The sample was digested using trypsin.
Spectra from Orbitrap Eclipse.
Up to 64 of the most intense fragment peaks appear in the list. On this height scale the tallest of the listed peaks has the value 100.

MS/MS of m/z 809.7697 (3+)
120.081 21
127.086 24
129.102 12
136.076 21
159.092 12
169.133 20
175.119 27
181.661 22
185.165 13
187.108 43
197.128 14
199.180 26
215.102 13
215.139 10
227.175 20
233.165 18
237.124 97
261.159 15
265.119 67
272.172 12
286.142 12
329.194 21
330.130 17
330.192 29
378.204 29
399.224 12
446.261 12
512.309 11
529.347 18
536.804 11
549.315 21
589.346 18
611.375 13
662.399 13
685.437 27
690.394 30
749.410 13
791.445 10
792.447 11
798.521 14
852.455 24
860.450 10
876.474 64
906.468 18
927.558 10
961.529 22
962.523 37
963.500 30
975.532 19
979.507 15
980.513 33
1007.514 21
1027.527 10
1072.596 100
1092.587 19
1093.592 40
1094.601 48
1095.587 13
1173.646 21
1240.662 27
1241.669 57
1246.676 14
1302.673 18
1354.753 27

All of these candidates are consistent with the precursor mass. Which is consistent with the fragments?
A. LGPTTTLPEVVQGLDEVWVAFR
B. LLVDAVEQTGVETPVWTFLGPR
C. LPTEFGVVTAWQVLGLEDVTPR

B, peptide LLVDAVEQTGVETPVWTFLGPR. Matches among the b and y ions: 3 for A, 13 for B and 2 for C.

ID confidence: 0.99
Marked peaks: {"y1": 175.12, "y2": 272.17, "y3": 329.19, "y5": 589.35, "y6": 690.39, "y7": 876.47, "y9": 1072.60, "y9^2": 536.80, "y10": 1173.65, "y11": 1302.67, "b2": 227.18, "b5": 512.31, "b6": 611.38, "a2": 199.18, "internal VDA": 286.14, "internal LVDA": 399.22, "imm. F": 120.08, "imm. W": 159.09}